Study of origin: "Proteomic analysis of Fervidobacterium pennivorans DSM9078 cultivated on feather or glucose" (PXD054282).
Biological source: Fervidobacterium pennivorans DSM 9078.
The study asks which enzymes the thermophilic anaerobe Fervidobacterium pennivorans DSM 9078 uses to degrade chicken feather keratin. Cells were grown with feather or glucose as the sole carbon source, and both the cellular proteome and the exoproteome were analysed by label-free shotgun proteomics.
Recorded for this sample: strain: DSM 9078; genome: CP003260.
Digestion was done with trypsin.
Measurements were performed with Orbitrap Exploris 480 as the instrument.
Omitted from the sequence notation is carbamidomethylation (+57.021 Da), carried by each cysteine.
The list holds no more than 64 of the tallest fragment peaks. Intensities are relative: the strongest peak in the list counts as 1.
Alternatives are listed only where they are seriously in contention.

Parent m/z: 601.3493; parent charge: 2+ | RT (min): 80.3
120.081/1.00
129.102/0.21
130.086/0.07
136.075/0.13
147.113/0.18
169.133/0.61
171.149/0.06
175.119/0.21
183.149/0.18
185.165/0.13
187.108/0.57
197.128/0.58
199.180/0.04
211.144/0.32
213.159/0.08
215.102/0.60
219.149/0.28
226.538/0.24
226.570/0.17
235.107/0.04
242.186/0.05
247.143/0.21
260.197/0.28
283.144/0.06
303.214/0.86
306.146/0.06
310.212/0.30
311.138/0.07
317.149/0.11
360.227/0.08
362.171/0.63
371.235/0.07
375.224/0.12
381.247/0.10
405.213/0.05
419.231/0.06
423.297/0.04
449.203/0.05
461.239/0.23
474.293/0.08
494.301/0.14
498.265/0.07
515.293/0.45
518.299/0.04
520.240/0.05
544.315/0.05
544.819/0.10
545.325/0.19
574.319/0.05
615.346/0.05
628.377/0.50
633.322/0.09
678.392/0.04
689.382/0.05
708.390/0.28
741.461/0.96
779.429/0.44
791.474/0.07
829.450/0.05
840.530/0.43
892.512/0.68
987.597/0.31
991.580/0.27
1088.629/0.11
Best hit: DVFVILPDKR
Reliability: high
Mods: none; Calculated mass: 1200.6867 Da; Precursor error: -2.2 ppm; Bonds covered: 7 of 9; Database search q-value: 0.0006; Specificity: one end was not made by the enzyme; Residues whose order the peaks leave open: D1-V2, P7-D8
Labelled peaks: 120.081: imm. F, 175.119: y1, 183.149: internal LP-CO, 185.165: internal VI-CO, 187.108: a2, 211.144: internal LP, 213.159: internal VI, 215.102: b2, 219.149: internal VF-CO, 247.143: internal VF, 303.214: y2, 360.227: internal FVI, 362.171: b3, 371.235: y6++, 423.297: internal VILP, 461.239: b4, 494.301: y8++, 498.265: y4-NH3, 515.293: y4, 574.319: b5, 628.377: y5, 741.461: y6, 840.530: y7, 987.597: y8